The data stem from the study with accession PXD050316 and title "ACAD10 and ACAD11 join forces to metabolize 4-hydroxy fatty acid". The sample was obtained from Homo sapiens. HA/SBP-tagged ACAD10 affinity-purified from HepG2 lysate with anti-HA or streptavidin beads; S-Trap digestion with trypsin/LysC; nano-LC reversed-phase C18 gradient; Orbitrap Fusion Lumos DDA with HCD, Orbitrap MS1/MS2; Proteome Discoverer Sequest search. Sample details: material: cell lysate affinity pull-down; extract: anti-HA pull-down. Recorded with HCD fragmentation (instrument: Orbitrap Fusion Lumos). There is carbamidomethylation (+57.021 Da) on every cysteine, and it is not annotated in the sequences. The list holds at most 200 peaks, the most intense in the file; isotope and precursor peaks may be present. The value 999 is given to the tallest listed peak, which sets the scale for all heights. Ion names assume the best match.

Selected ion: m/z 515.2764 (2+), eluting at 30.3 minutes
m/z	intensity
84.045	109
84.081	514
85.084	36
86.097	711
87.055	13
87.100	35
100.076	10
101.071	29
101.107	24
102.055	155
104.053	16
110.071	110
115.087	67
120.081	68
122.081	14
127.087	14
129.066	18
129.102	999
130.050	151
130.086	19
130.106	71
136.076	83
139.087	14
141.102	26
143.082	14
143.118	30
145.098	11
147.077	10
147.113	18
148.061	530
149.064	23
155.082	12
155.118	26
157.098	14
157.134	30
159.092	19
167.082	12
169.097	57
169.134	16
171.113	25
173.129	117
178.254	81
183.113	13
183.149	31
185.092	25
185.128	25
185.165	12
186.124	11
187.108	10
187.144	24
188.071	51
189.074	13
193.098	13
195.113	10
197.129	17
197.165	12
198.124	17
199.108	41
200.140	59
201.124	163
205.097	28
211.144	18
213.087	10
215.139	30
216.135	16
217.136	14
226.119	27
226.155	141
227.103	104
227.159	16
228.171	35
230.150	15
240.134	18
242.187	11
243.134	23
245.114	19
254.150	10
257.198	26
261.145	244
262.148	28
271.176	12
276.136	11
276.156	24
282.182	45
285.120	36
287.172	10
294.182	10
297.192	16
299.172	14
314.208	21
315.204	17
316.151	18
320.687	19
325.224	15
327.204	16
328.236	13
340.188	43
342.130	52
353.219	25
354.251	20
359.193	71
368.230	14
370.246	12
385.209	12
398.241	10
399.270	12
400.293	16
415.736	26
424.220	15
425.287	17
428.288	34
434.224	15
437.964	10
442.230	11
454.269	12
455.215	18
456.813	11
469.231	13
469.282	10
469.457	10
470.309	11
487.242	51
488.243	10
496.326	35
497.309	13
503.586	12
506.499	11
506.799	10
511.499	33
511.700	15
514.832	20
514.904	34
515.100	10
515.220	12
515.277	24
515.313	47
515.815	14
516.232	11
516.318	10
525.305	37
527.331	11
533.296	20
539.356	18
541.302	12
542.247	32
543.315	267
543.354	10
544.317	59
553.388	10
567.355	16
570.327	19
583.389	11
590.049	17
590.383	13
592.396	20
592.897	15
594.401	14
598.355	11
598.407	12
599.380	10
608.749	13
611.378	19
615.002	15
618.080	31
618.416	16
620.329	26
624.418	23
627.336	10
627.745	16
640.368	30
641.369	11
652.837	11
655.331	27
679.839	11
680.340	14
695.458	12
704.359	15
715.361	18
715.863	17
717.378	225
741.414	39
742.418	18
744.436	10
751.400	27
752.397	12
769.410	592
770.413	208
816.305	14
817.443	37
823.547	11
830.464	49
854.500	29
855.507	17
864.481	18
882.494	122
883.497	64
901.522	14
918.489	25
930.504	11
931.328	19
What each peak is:
  148.061 y1 +E
  261.145 y2 +L
  487.242 y4 +PE
  228.171 b2 +KV
  315.204 b3 +S
  428.288 b4 +L
  543.315 b5 +D
  640.368 b6 +P
  320.687 b6(2+)
  769.410 b7 +E
  385.209 b7(2+)
  882.494 b8 +L
  130.050 y1-H2O
  243.134 y2-H2O
  469.231 y4-H2O
  211.144 b2-NH3
  297.192 b3-H2O
  525.305 b5-H2O
  751.400 b7-H2O
  864.481 b8-H2O
  101.107 a1
  400.293 a4
  741.414 a7
  854.500 a8
  515.277 precursor(2+)
  316.151 int SLD
  340.188 int PEL
  342.130 int DPE
  455.215 int LDPE
  84.045 imm E-H2O
  84.081 imm K-NH3
  86.097 imm L/I
  102.055 imm E
  85.084 imm K-NH3 13C
  87.100 imm L/I 13C
  149.064 y1 13C
  262.148 y2 13C
  488.243 y4 13C
  544.317 b5 13C
  641.369 b6 13C
  742.418 a7 13C
  752.397 b7-H2O 13C
  770.413 b7 13C
  855.507 a8 13C
  883.497 b8 13C
Leading candidate: KVSLDPELE
Est. probability: 99%
Calculated monoisotopic mass: 1028.5390 Da
Error: -0.7 ppm
Explained intensity: 48%
Protein match: Tropomodulin-3 (TMOD3, Q9NYL9)
Location: 112-120
Residues whose order the peaks leave open: K1-V2